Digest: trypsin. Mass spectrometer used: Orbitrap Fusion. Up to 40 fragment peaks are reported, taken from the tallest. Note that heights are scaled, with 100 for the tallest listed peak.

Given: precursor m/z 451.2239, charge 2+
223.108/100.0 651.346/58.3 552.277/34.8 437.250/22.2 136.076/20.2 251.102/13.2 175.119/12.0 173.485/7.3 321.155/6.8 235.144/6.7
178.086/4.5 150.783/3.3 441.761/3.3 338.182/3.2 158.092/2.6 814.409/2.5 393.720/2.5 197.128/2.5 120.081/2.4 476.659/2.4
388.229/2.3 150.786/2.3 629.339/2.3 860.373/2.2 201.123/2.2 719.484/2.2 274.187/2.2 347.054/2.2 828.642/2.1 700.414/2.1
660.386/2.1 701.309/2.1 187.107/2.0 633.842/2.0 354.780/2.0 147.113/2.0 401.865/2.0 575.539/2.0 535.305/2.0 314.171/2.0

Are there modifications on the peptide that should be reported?
None to report.

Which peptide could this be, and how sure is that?
1. SYVDVYR - very strong

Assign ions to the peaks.
175.119 y1; 338.182 y2; 437.250 y3; 552.277 y4; 651.346 y5; 814.409 y6; 251.102 b2; 158.092 y1-NH3; 321.155 y2-NH3; 223.108 a2; 314.171 internal VDV; 136.076 imm(Y)

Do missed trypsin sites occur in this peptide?
Zero missed sites.

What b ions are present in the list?
b2.

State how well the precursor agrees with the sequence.
Theory gives m/z 451.2243; the error is then -1.0 ppm.